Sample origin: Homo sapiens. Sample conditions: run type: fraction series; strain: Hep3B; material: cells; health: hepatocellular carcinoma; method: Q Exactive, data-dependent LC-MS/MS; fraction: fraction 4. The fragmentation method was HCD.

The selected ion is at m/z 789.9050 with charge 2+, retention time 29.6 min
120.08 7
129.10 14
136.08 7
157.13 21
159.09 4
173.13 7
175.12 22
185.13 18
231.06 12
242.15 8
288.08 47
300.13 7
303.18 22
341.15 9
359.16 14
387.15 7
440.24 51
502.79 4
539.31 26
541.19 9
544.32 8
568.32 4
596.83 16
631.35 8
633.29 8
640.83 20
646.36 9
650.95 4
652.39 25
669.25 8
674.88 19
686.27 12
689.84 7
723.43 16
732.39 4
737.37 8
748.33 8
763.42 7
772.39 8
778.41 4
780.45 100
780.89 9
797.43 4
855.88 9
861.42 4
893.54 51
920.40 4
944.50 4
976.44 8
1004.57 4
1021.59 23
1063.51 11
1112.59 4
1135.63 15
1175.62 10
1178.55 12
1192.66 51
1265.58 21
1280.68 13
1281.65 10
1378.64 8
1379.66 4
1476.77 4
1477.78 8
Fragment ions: y1 at 175.12; y2 at 303.18; y3 at 440.24; y4 at 539.31; y5 at 652.39; y6 at 723.43; y7 at 780.45; y8 at 893.54; y9 at 1021.59; y10 at 1135.63; y10²⁺ at 568.32; y11 at 1192.66; y11²⁺ at 596.83; y12²⁺ at 646.36; y13²⁺ at 674.88; y14²⁺ at 732.39; b2 at 231.06; b3 at 288.08; b4 at 387.15; b7 at 686.27; y7-NH3 at 763.42; y9-NH3 at 1004.57; y9-NH3²⁺ at 502.79; y11-NH3 at 1175.62; b6-NH3 at 541.19; b7-NH3 at 669.25; a4 at 359.16; parent-H2O²⁺ at 780.89; int AL-CO at 157.13; int AL at 185.13; int QL at 242.15; int GNQ at 300.13
Candidate sequences: {"DDGVGNQLGALVHQR": "very high"}
Modified residues: none
Molecular formula: C65H107N23O23
Monoisotopic mass: 1577.7910 Da
Matched intensity: 71%
Precursor neutral mass: 1577.795 Da